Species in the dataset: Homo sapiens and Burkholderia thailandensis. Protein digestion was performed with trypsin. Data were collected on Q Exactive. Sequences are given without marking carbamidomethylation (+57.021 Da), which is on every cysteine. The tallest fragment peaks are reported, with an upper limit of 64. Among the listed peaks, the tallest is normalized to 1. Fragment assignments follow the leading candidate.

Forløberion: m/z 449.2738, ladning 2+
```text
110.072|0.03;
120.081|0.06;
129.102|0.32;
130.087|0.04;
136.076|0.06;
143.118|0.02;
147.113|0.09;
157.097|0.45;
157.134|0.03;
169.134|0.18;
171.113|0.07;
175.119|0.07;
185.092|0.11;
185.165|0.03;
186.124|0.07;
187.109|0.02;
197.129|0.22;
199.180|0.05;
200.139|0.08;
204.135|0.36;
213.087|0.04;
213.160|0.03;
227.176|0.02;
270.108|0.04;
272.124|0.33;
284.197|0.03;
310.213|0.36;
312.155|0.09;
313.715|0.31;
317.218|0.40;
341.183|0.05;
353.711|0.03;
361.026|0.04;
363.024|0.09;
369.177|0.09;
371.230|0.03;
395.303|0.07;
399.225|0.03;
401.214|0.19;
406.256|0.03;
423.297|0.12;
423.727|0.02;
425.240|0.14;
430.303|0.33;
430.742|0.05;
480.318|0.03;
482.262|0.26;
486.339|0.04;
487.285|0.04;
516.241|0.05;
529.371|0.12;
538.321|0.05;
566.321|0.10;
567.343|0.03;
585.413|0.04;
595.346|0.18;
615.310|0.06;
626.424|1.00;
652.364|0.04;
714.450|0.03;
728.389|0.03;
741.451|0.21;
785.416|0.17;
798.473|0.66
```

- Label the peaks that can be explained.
  147.113 [y1]; 204.135 [y2]; 317.218 [y3]; 430.303 [y4]; 529.371 [y5]; 626.424 [y6]; 313.715 [y6^2]; 741.451 [y7]; 371.230 [y7^2]; 798.473 [y8]; 157.097 [b2]; 272.124 [b3]; 369.177 [b4]; 130.087 [y1-NH3]; 186.124 [y2-H2O]; 187.109 [y2-NH3]; 129.102 [a2]; 341.183 [a4]; 143.118 [int(IG-CO)]; 169.134 [int(PV-CO)]; 171.113 [int(IG)]; 185.092 [int(DP-CO)]; 185.165 [int(VL-CO)]; 197.129 [int(PV)]; 199.180 [int(LI-CO)]; 213.087 [int(DP)]; 213.160 [int(VL)]; 227.176 [int(LI)]; 270.108 [int(GDP)]; 284.197 [int(LIG)]; 310.213 [int(PVL)]; 312.155 [int(DPV)]; 423.297 [int(PVLI)]; 425.240 [int(DPVL)]; 480.318 [int(PVLIG)]

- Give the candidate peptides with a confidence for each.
  VGDPVLIGK - 0.99